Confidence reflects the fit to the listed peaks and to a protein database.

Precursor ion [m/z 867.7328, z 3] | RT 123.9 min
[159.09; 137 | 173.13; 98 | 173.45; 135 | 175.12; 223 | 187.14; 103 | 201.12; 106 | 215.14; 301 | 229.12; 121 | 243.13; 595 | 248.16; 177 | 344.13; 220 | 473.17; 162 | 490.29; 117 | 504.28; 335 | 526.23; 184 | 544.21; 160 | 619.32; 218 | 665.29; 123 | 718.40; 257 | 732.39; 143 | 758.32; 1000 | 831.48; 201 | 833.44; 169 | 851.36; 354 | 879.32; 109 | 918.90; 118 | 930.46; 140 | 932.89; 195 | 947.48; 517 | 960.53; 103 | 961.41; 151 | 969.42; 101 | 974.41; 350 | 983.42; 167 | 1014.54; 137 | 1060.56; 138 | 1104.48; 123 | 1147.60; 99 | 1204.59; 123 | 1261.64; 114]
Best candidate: IEIPMDEAYGDYDEELVEELTK
Confidence: strong, 90%
Next best: none found
Formula: C114H173N23O44S
Mass error: +1.5 ppm
Share of listed intensity explained: 29%
Backbone bonds with an ion: 7 of 21
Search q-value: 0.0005
Protein match: Peptidyl-prolyl cis-trans isomerase (slyD, D5RCP9)
Location: 61-82
Taxon: Fusobacterium nucleatum
Residues whose order the peaks leave open: I1-E2, I3-Y12, D13-E14, V17-E18, E19-L20, T21-K22
Annotation:
- a2, 215.14
- b2, 243.13
- y2, 248.16
- int PMD, 344.13
- int PMDE, 473.17
- y4, 490.29
- int PMDEA, 544.21
- y6, 718.40
- y7, 831.48
- y8, 960.53
- y10, 1204.59

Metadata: The sample material stems from Fusobacterium nucleatum subsp. nucleatum ATCC 23726. Sample conditions: strain: ATCC 23726; material: cells; genome: NZ_CP028109.1. The peptides result from digestion with trypsin. Spectra were recorded on Orbitrap Fusion using HCD fragmentation.